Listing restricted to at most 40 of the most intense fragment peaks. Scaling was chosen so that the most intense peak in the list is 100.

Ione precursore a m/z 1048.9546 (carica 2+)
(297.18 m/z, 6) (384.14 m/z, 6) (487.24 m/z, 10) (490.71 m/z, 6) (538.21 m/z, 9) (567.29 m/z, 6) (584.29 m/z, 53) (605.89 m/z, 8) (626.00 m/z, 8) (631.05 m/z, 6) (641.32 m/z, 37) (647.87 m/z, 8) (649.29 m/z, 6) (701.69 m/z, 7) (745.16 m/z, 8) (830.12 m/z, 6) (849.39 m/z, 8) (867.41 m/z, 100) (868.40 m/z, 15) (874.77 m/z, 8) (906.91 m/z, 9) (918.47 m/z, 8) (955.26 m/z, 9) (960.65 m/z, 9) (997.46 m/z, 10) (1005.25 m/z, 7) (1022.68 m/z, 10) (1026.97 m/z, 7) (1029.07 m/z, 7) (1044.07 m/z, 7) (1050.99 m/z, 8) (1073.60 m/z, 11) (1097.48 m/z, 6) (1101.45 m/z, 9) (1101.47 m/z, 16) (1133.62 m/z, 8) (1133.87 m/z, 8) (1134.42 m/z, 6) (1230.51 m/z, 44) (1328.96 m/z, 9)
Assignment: QVLEEEDEEEPEGPPEEL
Estimated probability: 90%
Elemental formula: C88H133N19O40 | Theoretical neutral mass: 2095.8957 Da | Cleavages seen: 5 of 17 | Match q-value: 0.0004 | Organism: Mus musculus | Residues whose order the peaks leave open: Q1-E9, P11-E12, P15-L18
Identified fragments: 487.24 is y4, 584.29 is y5, 641.32 is y6, 867.41 is y8, 1101.45 is b9, 1230.51 is b10, 849.39 is y8-H2O

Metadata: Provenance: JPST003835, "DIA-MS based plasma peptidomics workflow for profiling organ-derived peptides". Source species: Mus musculus. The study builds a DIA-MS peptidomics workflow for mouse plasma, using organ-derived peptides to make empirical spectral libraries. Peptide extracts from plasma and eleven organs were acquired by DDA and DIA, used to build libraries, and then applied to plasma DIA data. Sample details: material: liver; extract: endogenous peptide extract. No protease was used to prepare these peptides. Spectrometer: timsTOF HT.